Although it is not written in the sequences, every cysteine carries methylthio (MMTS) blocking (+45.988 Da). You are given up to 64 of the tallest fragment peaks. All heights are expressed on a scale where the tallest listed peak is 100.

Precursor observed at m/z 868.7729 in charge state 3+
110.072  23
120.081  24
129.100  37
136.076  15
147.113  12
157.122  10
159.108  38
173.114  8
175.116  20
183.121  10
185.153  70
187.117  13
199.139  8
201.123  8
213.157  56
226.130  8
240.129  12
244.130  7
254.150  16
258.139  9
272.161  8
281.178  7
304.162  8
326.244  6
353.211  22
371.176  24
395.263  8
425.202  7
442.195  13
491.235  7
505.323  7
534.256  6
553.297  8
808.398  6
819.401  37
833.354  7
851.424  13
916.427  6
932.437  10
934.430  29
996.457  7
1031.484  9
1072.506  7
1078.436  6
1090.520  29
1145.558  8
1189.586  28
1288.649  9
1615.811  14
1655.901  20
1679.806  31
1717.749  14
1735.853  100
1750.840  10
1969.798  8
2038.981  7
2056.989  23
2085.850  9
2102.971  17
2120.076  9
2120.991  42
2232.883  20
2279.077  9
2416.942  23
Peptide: VIISAPSADAPM[Oxidation]FVVGVN[Deamidated]HEKYDK (0.85) or VIISAPSADAP[Oxidation]MFVVGVN[Deamidated]HEKYDK (0.10)
Formula: C117H182N28O37S | Mass error: +1.0 ppm | Matched intensity: 45% | Backbone bonds with an ion: 13 of 23
Explained peaks for the first candidate:
147.113,y1
425.202,y3
553.297,y4
819.401,y6
934.430,y7
1090.520,y9
1189.586,y10
1288.649,y11
1679.806,y14
1750.840,y15
2120.991,y19
2279.077,y21
213.157,b2
326.244,b3
244.130,y2-H2O
916.427,y7-H2O
1072.506,y9-H2O
1615.811,y14-CH4SO
2056.989,y19-CH4SO
2102.971,y19-H2O
395.263,b4-H2O
254.150,internal ISA-H2O
272.161,internal ISA
442.195,internal PSADA
491.235,internal PM[Oxidation]FV
110.072,imm. H
120.081,imm. F
136.076,imm. Y

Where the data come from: Taxonomy: Acipenser baerii. The sample: material: seminal plasma; treatment: LH-RH injection. The protease used was trypsin. Recorded on Orbitrap Exploris 480.